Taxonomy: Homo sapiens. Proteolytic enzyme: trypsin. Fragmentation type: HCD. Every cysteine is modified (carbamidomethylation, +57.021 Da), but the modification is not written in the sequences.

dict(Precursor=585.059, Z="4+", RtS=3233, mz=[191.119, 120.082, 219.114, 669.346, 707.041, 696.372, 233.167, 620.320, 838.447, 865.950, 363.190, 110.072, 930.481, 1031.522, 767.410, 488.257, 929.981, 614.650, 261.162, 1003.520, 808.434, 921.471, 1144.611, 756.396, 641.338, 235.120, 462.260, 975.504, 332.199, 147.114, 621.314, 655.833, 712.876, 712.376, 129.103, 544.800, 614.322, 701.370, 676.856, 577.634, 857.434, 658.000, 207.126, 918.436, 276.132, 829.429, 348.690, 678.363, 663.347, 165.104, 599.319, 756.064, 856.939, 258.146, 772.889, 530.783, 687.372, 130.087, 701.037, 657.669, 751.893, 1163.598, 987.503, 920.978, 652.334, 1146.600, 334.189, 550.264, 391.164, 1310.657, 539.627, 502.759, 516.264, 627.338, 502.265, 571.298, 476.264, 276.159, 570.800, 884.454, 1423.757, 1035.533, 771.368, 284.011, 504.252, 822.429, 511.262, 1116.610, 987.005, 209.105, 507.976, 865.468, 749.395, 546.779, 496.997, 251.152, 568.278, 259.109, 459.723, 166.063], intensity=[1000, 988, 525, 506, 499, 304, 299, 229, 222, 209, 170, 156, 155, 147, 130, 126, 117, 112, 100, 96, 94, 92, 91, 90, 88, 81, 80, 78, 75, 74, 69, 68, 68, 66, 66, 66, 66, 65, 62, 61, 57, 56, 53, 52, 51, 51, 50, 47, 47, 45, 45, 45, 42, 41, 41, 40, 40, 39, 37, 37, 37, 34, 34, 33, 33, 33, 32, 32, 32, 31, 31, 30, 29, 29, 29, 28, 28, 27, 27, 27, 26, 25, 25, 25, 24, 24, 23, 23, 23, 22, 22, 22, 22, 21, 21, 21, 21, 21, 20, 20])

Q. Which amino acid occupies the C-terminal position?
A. Lysine, written K.

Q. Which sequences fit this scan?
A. AFLFQDIEREIHAAPHVSEK
Confidence: 0.99

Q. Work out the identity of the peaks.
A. 110.072 (immonium H), 120.082 (immonium F), 129.103 (y1-H2O), 130.087 (y1-NH3), 147.114 (y1), 191.119 (a2), 207.126 (internal-PH-CO), 209.105 (internal-HA), 219.114 (b2), 233.167 (internal-FL-CO), 235.120 (internal-PH), 251.152 (internal-IH), 258.146 (y2-H2O), 261.162 (internal-FL), 276.159 (y2), 332.199 (b3), 334.189 (internal-PHV), 348.690 (y6++), 363.190 (y3), 391.164 (internal-FQD), 462.260 (y4), 488.257 (y9++), 504.252 (internal-LFQD), 544.800 (y10++), 550.264 (internal-PHVSE), 577.634 (y15+++), 599.319 (y5), 620.320 (y16+++), 669.346 (y17+++), 678.363 (y6-H2O), 687.372 (y12++), 696.372 (y6), 707.041 (y18+++), 749.395 (y7-H2O), 751.893 (y13++), 756.064 (y19+++), 756.396 (y19+++ isotope), 767.410 (y7), 808.434 (y14++), 838.447 (y8), 856.939 (y15-H2O++), 857.434 (y15-NH3++), 865.950 (y15++), 920.978 (y16-H2O++), 921.471 (y16-NH3++), 929.981 (y16++), 930.481 (y16++ isotope), 975.504 (y9), 1003.520 (y17++)

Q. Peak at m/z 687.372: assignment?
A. That peak, m/z 687.372, is y12++: the last 12 residues (REIHAAPHVSEK), charge 2+.

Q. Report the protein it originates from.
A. Protein kinase C-binding protein NELL1 (NELL1, Q92832), residues 57 to 76.